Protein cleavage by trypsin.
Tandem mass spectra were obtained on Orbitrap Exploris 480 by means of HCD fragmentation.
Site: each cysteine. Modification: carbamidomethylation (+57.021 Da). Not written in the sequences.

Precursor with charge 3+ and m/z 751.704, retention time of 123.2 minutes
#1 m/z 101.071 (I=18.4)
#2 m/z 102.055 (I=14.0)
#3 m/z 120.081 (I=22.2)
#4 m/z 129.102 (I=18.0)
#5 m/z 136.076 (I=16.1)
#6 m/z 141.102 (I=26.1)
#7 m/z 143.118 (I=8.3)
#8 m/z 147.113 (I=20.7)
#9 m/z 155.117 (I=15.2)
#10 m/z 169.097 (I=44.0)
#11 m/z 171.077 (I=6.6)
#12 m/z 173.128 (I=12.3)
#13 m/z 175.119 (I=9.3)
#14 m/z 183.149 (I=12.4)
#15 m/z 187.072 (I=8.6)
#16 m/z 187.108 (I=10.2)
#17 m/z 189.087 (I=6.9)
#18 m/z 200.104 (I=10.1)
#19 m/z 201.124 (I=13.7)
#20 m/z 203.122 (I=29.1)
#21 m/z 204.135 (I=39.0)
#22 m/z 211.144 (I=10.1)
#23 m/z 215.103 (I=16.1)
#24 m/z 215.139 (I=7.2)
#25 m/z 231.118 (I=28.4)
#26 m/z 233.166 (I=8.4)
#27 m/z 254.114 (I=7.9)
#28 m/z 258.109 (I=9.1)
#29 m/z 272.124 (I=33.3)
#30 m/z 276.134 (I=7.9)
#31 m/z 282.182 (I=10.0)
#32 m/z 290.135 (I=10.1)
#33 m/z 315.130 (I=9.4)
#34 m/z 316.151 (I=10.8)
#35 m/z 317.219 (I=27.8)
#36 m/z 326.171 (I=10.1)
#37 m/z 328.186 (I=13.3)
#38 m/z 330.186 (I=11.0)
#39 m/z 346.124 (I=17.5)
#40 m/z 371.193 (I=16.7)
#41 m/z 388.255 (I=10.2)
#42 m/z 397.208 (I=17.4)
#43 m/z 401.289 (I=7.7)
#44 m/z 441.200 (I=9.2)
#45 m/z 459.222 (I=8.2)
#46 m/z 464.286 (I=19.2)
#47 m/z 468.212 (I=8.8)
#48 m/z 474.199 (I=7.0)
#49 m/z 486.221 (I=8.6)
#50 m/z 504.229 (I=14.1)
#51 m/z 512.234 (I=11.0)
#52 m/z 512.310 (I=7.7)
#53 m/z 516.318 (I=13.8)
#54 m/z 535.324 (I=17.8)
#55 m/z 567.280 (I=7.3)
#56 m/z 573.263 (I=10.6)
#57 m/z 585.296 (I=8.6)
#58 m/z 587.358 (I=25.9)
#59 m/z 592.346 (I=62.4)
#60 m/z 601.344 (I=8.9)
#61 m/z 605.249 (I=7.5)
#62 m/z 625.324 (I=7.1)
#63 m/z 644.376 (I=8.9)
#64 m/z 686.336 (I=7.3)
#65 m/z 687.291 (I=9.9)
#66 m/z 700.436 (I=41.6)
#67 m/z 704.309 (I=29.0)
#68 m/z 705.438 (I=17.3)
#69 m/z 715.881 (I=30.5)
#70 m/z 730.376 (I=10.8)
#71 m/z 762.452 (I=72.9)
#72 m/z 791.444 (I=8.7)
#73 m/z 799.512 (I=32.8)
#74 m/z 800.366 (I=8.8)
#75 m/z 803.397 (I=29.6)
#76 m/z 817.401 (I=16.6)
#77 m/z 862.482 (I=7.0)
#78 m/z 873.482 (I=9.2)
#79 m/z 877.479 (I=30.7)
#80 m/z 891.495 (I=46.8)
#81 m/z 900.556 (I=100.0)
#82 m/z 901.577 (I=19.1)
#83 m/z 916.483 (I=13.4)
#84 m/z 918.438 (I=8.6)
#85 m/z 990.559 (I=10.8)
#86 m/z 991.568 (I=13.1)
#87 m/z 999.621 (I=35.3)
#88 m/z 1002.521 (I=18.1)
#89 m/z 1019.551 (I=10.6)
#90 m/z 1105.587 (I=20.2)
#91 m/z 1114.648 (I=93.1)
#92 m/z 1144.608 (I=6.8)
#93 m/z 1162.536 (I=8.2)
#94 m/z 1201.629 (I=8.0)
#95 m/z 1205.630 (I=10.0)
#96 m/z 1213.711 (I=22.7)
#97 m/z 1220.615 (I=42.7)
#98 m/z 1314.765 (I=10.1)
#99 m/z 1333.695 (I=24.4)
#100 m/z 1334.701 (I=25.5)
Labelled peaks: imm Q 101.071, imm E 102.055, imm F 120.081, y1-H2O 129.102, y1 147.113, y2-NH3 187.108, a2 203.122, y2 204.135, b2 231.118, internal GAF 276.134, internal DAQ 315.130, y3 317.219, b3 330.186, internal TED 346.124, b4 459.222, y4 464.286, internal MVEN 474.199, y5 535.324, b5 573.263, y6 592.346, b6-NH3 687.291, b6 704.309, y7 705.438, y8 762.452, b7-NH3 800.366, b7 817.401, y9-H2O 873.482, y9 891.495, b8 918.438, y10-NH3 1002.521, y10 1019.551, y12 1205.630
ID: VMVENMLTEDAQEGIGAFLGK isolated at M+1
Conf.: fairly high
Modified residues: none
Monoisotopic mass: 2251.0865 Da
Neutral mass: 2252.090 Da (M+1 peak)
Likely interfering peptide: TSTVDVTVLADLLR (2+), giving y1 175.119, b2 189.087, b3 290.135, y3 401.289, b5 504.229, y4 516.318, y6 700.436, y8 900.556, y9 999.621, y10 1114.648, y11 1213.711, y12 1314.765